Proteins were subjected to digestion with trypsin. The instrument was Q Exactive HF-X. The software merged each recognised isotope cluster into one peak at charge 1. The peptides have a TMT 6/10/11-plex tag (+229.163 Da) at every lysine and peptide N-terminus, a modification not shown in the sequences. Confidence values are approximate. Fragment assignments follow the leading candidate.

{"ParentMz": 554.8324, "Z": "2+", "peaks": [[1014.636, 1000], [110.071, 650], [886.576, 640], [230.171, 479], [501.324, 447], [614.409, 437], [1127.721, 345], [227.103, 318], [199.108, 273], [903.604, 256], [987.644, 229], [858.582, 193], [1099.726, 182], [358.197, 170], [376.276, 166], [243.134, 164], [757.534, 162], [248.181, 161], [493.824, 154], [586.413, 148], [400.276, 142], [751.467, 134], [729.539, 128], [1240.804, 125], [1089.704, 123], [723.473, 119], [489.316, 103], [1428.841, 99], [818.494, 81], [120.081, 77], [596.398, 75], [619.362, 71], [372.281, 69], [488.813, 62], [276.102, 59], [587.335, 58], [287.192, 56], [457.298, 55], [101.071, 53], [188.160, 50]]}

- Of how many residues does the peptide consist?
  Length: 8 residues.

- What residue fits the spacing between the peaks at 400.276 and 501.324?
  The gap amounts to 101.048; the matching residue is threonine (T) at residue mass 101.048.

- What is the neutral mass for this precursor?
  That works out to 1107.650 Da: (m/z − 1.00728) × 2.

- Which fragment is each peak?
  358.197 y3 +PEL | 287.192 b1 +G | 400.276 b2 +I | 501.324 b3 +T | 614.409 b4 +L | 751.467 b5 +H | 243.134 y2-H2O | 596.398 b4-H2O | 372.281 a2 | 586.413 a4 | 723.473 a5 | 110.071 H immonium | 230.171 intact tag

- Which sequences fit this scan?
  GITLHPEL (98%)

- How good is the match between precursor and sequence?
  The calculated m/z comes out at 554.8318, for an error of +1.0 ppm.